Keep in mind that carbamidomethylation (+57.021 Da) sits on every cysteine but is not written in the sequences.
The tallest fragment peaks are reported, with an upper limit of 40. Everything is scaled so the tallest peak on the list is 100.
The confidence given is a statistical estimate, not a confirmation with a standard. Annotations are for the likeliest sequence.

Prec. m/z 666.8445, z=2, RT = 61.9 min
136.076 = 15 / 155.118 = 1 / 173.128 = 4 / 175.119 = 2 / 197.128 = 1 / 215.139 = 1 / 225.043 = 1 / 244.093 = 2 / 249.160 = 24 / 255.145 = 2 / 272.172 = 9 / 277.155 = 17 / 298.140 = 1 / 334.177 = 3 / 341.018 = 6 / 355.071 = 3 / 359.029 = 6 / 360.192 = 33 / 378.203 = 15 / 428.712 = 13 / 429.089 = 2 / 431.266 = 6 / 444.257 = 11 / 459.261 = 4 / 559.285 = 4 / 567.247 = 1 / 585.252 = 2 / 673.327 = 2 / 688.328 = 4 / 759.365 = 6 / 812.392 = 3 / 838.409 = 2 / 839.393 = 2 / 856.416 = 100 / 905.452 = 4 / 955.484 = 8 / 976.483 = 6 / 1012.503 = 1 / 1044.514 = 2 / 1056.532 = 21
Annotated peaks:
ion	m/z
y1	175.12
y2	272.17
y4	444.26
y5	559.29
y6	688.33
y7	759.37
y8	856.42
y8++	428.71
y9	955.48
y10	1056.53
b2	277.16
b3	378.20
y2-NH3	255.15
y8-H2O	838.41
y8-NH3	839.39
b3-H2O	360.19
b4-H2O	459.26
a2	249.16
int. VP	197.13
int. LT	215.14
int. PAE	298.14
int. PAEDAT	585.25
Imm-Y	136.08
Proposed sequence: YLTVPAEDATPR [very high]
PTMs: none
Formula: C59H93N15O20
Theoretical neutral mass: 1331.6721 Da
Bond coverage: 9 of 11
Neutral mass: 1331.674 Da

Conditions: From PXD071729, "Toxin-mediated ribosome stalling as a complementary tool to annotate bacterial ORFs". Organism: Mycobacterium tuberculosis H37Rv. The digesting enzyme was trypsin. These spectra were measured on Orbitrap Eclipse.